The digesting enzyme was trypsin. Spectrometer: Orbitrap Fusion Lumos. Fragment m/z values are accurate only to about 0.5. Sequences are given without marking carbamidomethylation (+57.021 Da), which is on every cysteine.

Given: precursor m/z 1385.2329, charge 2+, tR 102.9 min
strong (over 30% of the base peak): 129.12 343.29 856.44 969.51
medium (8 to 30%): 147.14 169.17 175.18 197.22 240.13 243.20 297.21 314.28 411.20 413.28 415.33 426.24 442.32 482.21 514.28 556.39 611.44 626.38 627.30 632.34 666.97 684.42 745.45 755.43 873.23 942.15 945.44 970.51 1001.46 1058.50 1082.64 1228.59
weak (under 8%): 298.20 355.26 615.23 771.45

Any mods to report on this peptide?
Nope.

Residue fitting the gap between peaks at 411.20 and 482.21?
Gap: 71.01 | Match: alanine (A) | Residue mass: 71.04

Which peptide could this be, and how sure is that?
GQKPAEGYNIQQMLEILTAQNVPVK
ID confidence: almost certain, 99%

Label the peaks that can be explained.
343.29: y3
129.12: y1-18
856.44: y8
969.51: y9
442.32: y4
684.42: y6
169.17: b2-17
482.21: b5
1058.50: b10
1082.64: y10
147.14: y1
755.43: y7
970.51: y9 isotope
556.39: y5
411.20: b4
611.44: b6
945.44: b9
297.21: b3-17
314.28: b3
1228.59: y22^2

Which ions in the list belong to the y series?
y1, y3, y4, y5, y6, y7, y8, y9, y10 and y22.

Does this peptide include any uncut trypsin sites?
Zero.

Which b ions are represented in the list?
b3, b4, b5, b6, b9 and b10.

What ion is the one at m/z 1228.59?
Peak at m/z 1228.59, assigned y22^2: the last 22 residues (PAEGYNIQQMLEILTAQNVPVK), charge 2+.